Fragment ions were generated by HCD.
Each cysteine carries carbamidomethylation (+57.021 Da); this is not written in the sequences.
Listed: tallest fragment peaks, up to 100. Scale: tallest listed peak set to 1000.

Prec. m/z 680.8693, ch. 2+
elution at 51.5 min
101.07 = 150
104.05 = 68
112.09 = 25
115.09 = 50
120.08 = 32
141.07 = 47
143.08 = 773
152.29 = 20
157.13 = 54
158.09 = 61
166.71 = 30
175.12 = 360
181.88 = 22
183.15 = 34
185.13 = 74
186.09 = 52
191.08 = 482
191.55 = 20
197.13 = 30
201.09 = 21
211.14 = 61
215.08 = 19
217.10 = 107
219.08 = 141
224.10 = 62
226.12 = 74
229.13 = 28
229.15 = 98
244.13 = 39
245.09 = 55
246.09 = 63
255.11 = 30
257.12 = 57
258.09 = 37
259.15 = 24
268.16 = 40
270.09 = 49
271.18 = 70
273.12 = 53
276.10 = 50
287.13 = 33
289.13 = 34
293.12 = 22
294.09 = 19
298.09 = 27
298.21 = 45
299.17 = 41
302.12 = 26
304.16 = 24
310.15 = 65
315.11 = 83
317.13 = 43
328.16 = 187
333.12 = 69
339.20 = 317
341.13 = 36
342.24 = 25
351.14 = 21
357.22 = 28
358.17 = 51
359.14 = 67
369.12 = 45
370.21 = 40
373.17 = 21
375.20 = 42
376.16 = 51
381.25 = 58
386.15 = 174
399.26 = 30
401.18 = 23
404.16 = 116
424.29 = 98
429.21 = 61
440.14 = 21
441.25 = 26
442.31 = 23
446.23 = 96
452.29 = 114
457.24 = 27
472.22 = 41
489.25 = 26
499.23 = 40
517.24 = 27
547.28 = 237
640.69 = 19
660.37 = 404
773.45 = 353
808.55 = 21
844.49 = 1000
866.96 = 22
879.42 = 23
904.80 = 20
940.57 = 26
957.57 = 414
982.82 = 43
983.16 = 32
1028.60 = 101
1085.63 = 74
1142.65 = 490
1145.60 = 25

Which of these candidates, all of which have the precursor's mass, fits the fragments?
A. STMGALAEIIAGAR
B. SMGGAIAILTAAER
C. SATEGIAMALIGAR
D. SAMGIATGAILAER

B, that is, SMGGAIAILTAAER. b and y ions matched to peaks: 1 for A, 17 for B, 1 for C and 3 for D.

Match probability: 99%
Identified fragments: 104.05 (imm(M)) | 112.09 (imm(R-NH3)) | 115.09 (internal AA-CO) | 143.08 (internal AA) | 157.13 (internal AI-CO) | 158.09 (y1-NH3) | 175.12 (y1) | 185.13 (internal AI) | 186.09 (internal GGA) | 191.08 (a2) | 201.09 (internal AE) | 219.08 (b2) | 226.12 (internal TAA-H2O) | 244.13 (internal TAA) | 246.09 (internal MGG) | 258.09 (b3-H2O) | 276.10 (b3) | 287.13 (y2-NH3) | 298.21 (internal IAI) | 299.17 (internal GGAI) | 304.16 (y2) | 315.11 (b4-H2O) | 317.13 (internal MGGA) | 333.12 (b4) | 357.22 (internal LTAA) | 358.17 (y3-NH3) | 375.20 (y3) | 376.16 (a5) | 386.15 (b5-H2O) | 399.26 (internal AILT) | 404.16 (b5) | 429.21 (y4-NH3) | 446.23 (y4) | 489.25 (a6) | 499.23 (b6-H2O) | 517.24 (b6) | 547.28 (y5) | 660.37 (y6) | 773.45 (y7) | 844.49 (y8) | 957.57 (y9) | 1028.60 (y10) | 1085.63 (y11) | 1142.65 (y12)